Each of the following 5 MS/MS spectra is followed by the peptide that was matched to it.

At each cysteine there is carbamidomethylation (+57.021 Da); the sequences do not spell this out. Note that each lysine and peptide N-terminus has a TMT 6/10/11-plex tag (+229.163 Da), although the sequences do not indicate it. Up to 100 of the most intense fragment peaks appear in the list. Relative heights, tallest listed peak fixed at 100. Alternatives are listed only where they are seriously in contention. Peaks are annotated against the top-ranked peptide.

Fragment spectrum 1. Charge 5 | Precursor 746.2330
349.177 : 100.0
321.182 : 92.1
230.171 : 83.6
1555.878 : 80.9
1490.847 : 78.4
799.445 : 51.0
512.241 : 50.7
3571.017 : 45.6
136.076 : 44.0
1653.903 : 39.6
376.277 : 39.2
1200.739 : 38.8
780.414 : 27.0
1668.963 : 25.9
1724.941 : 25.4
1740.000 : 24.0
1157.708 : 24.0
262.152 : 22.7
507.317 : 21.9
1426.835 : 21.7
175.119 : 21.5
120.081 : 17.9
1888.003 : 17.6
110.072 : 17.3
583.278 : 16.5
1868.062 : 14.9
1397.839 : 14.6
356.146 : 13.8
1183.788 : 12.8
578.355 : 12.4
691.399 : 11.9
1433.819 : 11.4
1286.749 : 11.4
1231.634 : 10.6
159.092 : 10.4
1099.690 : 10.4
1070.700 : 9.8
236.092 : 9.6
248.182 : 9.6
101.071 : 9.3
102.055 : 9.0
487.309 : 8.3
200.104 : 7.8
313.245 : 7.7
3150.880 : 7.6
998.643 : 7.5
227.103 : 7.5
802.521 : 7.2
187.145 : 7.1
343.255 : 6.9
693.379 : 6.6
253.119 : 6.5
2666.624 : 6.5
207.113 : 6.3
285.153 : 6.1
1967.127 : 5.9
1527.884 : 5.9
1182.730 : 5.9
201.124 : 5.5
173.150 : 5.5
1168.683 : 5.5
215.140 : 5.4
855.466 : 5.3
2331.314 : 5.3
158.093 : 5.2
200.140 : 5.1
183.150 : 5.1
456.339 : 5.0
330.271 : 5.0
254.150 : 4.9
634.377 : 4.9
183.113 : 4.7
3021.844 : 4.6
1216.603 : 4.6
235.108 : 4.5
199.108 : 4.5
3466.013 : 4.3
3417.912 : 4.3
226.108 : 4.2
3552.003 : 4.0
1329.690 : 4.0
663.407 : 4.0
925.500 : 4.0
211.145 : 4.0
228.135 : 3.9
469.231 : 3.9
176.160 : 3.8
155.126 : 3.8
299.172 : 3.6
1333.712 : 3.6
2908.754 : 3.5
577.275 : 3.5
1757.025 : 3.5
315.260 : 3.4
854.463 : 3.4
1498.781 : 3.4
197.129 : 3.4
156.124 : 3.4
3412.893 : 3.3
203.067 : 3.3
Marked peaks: 230.171 (whole tag), 262.152 (y2+), 175.119 (y1+), 159.092 (imm. W), 101.071 (imm. Q), 102.055 (imm. E), 3150.880 (b19+), 343.255 (b1+), 2666.624 (b15+), 2331.314 (y15+), 158.093 (y1-NH3+), 456.339 (b2+), 3021.844 (b18+), 3466.013 (b21+), 2908.754 (b17+), 577.275 (y4+), 315.260 (a1+)
Interpretation: LLWANKPDKLQQAKDEILEWESR - 90%

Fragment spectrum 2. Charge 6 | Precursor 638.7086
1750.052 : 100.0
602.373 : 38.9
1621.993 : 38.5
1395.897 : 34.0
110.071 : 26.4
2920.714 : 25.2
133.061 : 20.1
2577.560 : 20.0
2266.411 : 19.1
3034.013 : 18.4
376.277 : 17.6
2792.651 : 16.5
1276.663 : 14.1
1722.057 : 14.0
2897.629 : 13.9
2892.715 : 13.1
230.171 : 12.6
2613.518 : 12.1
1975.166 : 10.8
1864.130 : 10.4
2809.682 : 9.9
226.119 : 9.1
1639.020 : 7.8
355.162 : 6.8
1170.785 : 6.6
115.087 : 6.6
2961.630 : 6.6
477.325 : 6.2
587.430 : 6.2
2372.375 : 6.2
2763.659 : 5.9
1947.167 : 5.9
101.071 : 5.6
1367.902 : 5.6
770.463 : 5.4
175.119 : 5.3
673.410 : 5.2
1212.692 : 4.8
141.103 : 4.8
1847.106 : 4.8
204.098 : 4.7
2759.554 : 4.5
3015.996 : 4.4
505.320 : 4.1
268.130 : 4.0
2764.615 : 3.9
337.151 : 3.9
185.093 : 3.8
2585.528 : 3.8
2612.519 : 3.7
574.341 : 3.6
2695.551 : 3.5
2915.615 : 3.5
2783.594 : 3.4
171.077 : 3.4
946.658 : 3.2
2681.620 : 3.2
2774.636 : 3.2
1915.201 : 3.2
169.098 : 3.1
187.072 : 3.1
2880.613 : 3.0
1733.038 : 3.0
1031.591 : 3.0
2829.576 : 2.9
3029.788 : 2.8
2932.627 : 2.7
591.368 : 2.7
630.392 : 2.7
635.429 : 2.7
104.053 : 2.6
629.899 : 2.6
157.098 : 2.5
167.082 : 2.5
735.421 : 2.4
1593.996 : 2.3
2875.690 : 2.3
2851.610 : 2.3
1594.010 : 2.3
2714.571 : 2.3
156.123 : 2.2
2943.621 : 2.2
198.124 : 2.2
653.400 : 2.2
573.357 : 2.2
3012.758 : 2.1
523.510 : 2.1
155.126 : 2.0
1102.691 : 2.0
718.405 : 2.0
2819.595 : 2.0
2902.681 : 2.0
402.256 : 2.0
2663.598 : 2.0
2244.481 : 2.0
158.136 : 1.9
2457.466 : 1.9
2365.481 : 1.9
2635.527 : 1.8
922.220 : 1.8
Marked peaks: 602.373 (y3+), 110.071 (imm. H), 2920.714 (b18+), 2577.560 (b15+), 2266.411 (b12+), 376.277 (y1+), 2792.651 (b17+), 2892.715 (a18+), 230.171 (whole tag), 101.071 (imm. Q), 770.463 (y5+), 673.410 (y4+), 505.320 (y2+), 2774.636 (b17-H2O+), 2902.681 (b18-H2O+), 2365.481 (b13+)
Interpretation: ESSRPVKPPKKDVPDSQQHPAPEK - 90%

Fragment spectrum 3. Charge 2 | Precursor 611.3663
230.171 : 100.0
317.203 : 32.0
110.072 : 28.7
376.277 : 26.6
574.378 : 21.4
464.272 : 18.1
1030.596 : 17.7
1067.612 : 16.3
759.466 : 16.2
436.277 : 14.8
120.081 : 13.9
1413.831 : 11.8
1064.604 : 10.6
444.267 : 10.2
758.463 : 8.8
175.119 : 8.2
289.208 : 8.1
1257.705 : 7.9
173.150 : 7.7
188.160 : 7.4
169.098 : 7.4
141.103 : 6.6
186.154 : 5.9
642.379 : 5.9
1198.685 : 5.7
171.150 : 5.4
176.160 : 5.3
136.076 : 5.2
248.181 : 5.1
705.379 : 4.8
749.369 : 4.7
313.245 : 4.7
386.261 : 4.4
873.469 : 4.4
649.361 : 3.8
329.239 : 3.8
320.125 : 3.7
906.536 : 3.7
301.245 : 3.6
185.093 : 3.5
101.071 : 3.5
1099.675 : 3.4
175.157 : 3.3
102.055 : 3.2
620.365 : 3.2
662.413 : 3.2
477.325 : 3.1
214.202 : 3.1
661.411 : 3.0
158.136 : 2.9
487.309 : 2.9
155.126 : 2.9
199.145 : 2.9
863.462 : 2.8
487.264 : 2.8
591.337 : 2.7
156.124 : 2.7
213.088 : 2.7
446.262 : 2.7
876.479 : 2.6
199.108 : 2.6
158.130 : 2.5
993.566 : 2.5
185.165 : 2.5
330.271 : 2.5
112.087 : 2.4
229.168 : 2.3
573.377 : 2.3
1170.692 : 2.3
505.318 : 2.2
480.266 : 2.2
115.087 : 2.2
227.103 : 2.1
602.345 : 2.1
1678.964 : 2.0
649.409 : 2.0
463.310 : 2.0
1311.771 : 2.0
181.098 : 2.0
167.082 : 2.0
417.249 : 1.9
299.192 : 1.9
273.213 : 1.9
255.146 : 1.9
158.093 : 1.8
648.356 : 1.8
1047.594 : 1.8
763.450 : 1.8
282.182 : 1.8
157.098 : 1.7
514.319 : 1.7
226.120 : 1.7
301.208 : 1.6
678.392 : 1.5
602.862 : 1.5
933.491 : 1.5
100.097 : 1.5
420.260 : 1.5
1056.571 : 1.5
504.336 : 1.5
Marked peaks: 230.171 (whole tag), 317.203 (b1+), 376.277 (y1+), 574.378 (y3+), 464.272 (b2+), 436.277 (a2+), 120.081 (imm. F), 444.267 (y6-H2O++), 758.463 (y5+), 289.208 (a1+), 620.365 (a4+), 477.325 (y2+), 661.411 (y4+), 446.262 (b2-H2O+), 648.356 (b4+)
Interpretation: SFPSPTK - 98%

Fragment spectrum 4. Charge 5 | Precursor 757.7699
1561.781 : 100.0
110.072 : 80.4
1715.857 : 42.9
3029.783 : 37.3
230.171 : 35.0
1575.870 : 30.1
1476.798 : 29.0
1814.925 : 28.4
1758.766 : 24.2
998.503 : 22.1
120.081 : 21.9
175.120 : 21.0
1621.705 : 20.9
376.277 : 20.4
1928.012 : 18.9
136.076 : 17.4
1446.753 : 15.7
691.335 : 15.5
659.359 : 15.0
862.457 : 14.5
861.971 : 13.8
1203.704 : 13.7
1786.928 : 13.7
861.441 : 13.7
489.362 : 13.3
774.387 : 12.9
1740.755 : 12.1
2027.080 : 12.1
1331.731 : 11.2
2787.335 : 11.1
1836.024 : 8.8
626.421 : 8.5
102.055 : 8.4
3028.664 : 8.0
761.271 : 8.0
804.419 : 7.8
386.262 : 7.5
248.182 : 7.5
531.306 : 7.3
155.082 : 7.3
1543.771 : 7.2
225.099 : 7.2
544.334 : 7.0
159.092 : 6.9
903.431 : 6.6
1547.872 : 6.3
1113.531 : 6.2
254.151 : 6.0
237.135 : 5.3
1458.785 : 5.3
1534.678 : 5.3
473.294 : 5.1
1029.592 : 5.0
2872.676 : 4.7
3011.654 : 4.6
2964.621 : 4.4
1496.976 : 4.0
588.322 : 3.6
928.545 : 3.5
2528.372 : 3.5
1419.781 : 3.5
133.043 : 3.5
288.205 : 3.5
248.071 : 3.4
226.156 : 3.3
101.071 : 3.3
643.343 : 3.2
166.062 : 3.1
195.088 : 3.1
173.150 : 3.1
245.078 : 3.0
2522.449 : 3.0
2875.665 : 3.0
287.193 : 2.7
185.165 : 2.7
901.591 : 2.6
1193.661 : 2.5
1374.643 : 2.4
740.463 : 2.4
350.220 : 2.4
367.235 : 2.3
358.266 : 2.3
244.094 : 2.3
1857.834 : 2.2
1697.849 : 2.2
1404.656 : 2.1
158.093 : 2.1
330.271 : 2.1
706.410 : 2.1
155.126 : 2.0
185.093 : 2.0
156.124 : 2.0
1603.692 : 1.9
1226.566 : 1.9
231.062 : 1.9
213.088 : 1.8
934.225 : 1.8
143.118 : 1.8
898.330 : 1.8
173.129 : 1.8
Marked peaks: 1561.781 (b11+), 110.072 (imm. H), 1715.857 (b13+), 230.171 (whole tag), 1814.925 (b14+), 1758.766 (y14+), 998.503 (y8+), 120.081 (imm. F), 175.120 (y1+), 1621.705 (y13+), 1928.012 (b15+), 1446.753 (b10+), 691.335 (y5+), 659.359 (b5+), 1786.928 (a14+), 861.441 (y7+), 774.387 (b6+), 1740.755 (y14-H2O+), 2027.080 (b16+), 1331.731 (b9+), 2787.335 (b22+), 102.055 (imm. E), 804.419 (y6+), 386.262 (b2+), 531.306 (y4+), 155.082 (int PG), 1543.771 (b11-H2O+), 225.099 (int HS), 544.334 (b4+), 159.092 (imm. W), 903.431 (b7+), 1113.531 (y9+), 254.151 (int PGV), 237.135 (int VH), 1534.678 (y12+), 473.294 (b3+), 588.322 (int KDD), 133.043 (imm. C(cam)), 288.205 (y2+), 248.071 (int SC), 195.088 (int HG), 245.078 (int DE), 287.193 (b1+), 1374.643 (y11+), 350.220 (int LVH), 367.235 (int PGVL), 358.266 (a2+), 1857.834 (y15+), 1697.849 (b13-H2O+), 158.093 (y1-NH3+), 185.093 (int DP-CO), 1603.692 (y13-H2O+), 231.062 (int DD), 213.088 (int DP)
Interpretation: GVSADDEAKDDPGVLVHSCNFDHGLCGWIR - 99%

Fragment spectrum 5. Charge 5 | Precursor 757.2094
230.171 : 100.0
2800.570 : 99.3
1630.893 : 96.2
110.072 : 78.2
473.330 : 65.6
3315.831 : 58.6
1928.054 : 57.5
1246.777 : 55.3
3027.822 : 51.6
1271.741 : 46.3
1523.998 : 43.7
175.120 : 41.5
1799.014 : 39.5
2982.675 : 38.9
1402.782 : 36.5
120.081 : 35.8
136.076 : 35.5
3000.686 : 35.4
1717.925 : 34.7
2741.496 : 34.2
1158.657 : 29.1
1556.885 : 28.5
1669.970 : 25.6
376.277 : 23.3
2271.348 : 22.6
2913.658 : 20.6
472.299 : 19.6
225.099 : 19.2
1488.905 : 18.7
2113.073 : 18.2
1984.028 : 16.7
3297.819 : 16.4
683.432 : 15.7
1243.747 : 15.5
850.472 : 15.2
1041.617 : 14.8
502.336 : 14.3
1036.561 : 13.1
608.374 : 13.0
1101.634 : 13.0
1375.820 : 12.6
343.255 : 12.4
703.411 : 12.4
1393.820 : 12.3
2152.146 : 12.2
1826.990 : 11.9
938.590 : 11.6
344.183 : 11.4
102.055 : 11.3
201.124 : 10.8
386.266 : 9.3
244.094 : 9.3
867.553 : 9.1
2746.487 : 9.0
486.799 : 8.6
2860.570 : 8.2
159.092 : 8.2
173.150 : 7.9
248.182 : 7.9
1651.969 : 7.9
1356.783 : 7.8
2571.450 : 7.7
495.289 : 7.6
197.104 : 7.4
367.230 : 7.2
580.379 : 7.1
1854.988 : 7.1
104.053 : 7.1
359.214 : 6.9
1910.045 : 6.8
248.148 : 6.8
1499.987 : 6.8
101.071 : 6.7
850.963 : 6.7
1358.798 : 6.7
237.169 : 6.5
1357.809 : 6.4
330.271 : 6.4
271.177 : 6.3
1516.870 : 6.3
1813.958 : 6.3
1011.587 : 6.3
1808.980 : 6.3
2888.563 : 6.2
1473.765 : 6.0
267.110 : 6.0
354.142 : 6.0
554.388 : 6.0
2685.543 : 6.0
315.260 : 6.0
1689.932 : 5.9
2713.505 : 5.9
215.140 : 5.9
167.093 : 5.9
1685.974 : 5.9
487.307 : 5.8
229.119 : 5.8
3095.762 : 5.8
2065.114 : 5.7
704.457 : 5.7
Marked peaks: 230.171 (whole tag), 1630.893 (b11+), 110.072 (imm. H), 1928.054 (y13+), 1271.741 (b8+), 175.120 (y1+), 1799.014 (y12+), 1402.782 (b9+), 120.081 (imm. F), 136.076 (imm. Y), 1717.925 (b12+), 1158.657 (b7+), 1556.885 (y10+), 1669.970 (y11+), 225.099 (int SH), 2113.073 (b15+), 1984.028 (b14+), 1243.747 (a8+), 1036.561 (y8+), 1101.634 (b6+), 1375.820 (y9-H2O+), 703.411 (y6+), 1393.820 (y9+), 2152.146 (y15+), 1826.990 (a13+), 102.055 (imm. E), 201.124 (int LD-CO), 2746.487 (b18+), 486.799 (b5++), 159.092 (imm. W), 1651.969 (y11-H2O+), 197.104 (int SH-CO), 1854.988 (b13+), 104.053 (imm. M), 359.214 (b1+), 1910.045 (y13-H2O+), 101.071 (imm. Q), 271.177 (y2-NH3+), 267.110 (int HE), 354.142 (int SHE), 1689.932 (a12+), 487.307 (int KE), 229.119 (int LD), 2065.114 (y14+)
Interpretation: EGAQKEGLMLDSHEELYKWFTSQVIR - 99%

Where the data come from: The sample was sourced from Homo sapiens. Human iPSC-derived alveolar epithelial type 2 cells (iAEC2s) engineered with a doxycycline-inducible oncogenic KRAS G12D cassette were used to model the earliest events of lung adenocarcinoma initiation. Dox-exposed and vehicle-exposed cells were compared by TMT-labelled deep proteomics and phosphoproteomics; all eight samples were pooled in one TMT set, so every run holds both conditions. Enzyme: trypsin. MS used: Q Exactive HF-X. Multiply charged fragments may be listed at their singly charged m/z, since the data were charge-deconvoluted.